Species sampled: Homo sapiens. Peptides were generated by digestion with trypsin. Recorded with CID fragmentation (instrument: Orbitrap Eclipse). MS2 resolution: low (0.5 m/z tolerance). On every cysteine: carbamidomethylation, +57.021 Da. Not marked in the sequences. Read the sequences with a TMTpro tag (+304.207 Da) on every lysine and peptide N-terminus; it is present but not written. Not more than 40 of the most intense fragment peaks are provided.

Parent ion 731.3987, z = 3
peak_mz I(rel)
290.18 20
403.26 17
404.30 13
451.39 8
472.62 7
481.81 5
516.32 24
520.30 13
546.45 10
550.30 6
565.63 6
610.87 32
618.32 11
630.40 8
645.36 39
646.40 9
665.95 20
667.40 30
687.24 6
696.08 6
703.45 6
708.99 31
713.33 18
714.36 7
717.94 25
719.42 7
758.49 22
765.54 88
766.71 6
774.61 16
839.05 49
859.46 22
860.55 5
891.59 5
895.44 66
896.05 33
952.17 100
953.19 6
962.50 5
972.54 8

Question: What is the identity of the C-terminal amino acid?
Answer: Arginine, written R.

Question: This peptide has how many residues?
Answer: 17 amino acid residues.

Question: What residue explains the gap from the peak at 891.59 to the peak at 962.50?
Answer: Peak-to-peak difference 70.91; matches alanine (A), residue mass 71.04.

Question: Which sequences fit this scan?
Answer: VPASMTAEELTLEILDR (near certain)

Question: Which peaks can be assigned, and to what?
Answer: y2 = 290.18, y3 = 403.26, b7 2+ = 481.81, y4 = 516.32, b8 2+ = 546.45, b9 2+ = 610.87, y5 = 645.36, y5 M+1 = 646.40, b10 2+ = 667.40, b11-H2O 2+ = 708.99, b11 2+ = 717.94, y6 = 758.49, b12-H2O 2+ = 765.54, b12 2+ = 774.61, b13 2+ = 839.05, y7 = 859.46, y7 M+1 = 860.55, b6 = 891.59, b14 2+ or y16 2+ = 895.44, b15 2+ = 952.17, b7 = 962.50, y8 = 972.54

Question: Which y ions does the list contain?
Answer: y2, y3, y4, y5, y6, y7 and y8.